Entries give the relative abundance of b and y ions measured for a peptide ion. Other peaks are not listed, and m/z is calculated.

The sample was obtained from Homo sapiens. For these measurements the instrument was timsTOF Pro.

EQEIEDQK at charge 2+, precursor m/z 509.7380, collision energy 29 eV
258.108 635 b2
275.171 447 y2
390.198 441 y3
519.241 999 y4
632.325 502 y5
761.368 409 y6
889.426 469 y7

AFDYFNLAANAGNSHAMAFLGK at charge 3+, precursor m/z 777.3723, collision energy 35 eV
219.113 112 b2
334.140 485 b3
464.287 354 y4
497.203 213 b4
535.324 247 y5
566.782 388 y11²⁺
644.271 271 b5
659.322 233 y13²⁺
666.364 349 y6
694.841 466 y14²⁺
730.359 999 y15²⁺
786.901 378 y16²⁺
843.923 446 y17²⁺
871.398 630 b7
874.460 354 y8
898.396 422 b17²⁺
917.457 475 y18²⁺
961.492 509 y9
998.989 539 y19²⁺
1056.502 325 y20²⁺
1075.535 446 y10
1132.557 194 y11
1203.594 684 y12
1317.637 262 y13
1388.674 223 y14
1459.711 228 y15

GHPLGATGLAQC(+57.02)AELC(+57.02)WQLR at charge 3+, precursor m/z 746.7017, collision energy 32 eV
288.203 374 y2
381.689 552 y5²⁺
402.722 794 b9²⁺
416.262 538 y3
438.231 342 y6²⁺
438.240 602 b10²⁺
462.246 602 b5
502.270 447 b11²⁺
502.753 465 y7²⁺
533.283 661 b6
538.271 666 y8²⁺
582.285 529 b12²⁺
602.341 543 y4
617.804 529 b13²⁺
618.287 388 y9²⁺
634.331 356 b7
682.316 374 y10²⁺
682.325 401 b14²⁺
691.352 278 b8
717.834 789 y11²⁺
762.372 999 y5
804.436 370 b9
818.882 474 b16²⁺
875.456 630 y6
875.473 611 b10
917.440 410 y16²⁺
975.951 397 b18²⁺
1003.532 470 b11
1004.498 588 y7
1022.509 306 y18²⁺
1075.535 265 y8
1163.563 397 b12
1235.566 150 y9
1363.625 146 y10
1363.642 301 b14
1476.726 410 b15

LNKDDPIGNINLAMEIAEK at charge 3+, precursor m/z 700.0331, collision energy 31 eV
228.134 999 b2
276.155 551 y2
342.172 432 b6²⁺
460.277 383 y4
471.256 540 b4
509.766 497 y9²⁺
540.788 599 b10²⁺
586.283 162 b5
589.319 556 y5
597.809 680 b11²⁺
654.351 497 b12²⁺
683.336 605 b6
720.360 491 y6
791.397 659 y7
796.420 362 b7
853.441 545 b8
967.484 718 b9
993.004 545 y18²⁺
1018.524 454 y9
1080.568 383 b10
1131.608 270 y10
1194.611 508 b11
1302.672 248 y12

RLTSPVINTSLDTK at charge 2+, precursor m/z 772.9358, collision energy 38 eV
371.240 656 b3
476.271 741 y4
563.304 952 y5
654.393 515 b6
664.351 382 y6
767.477 640 b7
778.394 999 y7
881.520 609 b8
891.478 843 y8
982.568 70 b9
1069.600 320 b10
1087.599 702 y10
1182.684 523 b11
1297.711 70 b12
1398.759 367 b13

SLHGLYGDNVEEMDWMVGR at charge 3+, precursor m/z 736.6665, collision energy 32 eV
395.204 306 b4
447.702 776 y7²⁺
462.249 509 y4
479.225 582 b9²⁺
508.288 402 b5
512.223 577 y8²⁺
528.759 529 b10²⁺
593.280 509 b11²⁺
648.329 306 y5
657.802 451 b12²⁺
671.351 611 b6
723.322 703 b13²⁺
728.373 209 b7
763.356 737 y6
780.835 582 b14²⁺
843.400 485 b8
873.875 432 b15²⁺
894.396 325 y7
957.442 999 b9
1023.439 757 y8
1056.511 247 b10
1152.481 145 y9
1185.553 534 b11
1251.550 252 y10
1314.596 310 b12

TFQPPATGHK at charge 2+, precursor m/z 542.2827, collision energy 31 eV
341.193 480 y3
377.182 491 b3
513.278 558 y5
610.331 497 y6
707.383 999 y7
800.394 206 b8
835.442 486 y8

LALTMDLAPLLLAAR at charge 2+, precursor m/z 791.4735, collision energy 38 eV
298.213 513 b3
399.260 310 b4
430.277 504 y4
530.301 292 b5
543.361 416 y5
645.328 367 b6
753.498 526 y7
758.412 354 b7
824.535 999 y8
937.619 248 y9
1052.646 283 y10
1183.687 310 y11
1284.734 283 y12
1468.856 44 y14

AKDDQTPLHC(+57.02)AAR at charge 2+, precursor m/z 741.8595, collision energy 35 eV
315.166 322 b3
477.224 880 y4
558.252 508 b5
614.283 364 y5
659.299 719 b6
727.367 550 y6
824.420 813 y7
869.436 406 b8
925.467 381 y8
1006.495 999 b9
1053.526 779 y9

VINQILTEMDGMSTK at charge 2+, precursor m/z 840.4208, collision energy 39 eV
213.160 371 b2
248.160 188 y2
327.203 192 b3
335.193 286 y3
455.261 793 b4
466.233 206 y4
523.254 400 y5
568.345 834 b5
638.281 519 y6
681.429 125 b6
769.322 661 y7
782.477 284 b7
898.365 384 y8
911.520 257 b8
999.412 989 y9
1042.560 81 b9
1112.496 999 y10
1157.587 123 b10
1225.580 453 y11
1353.639 100 y12
1467.682 127 y13
1580.766 63 y14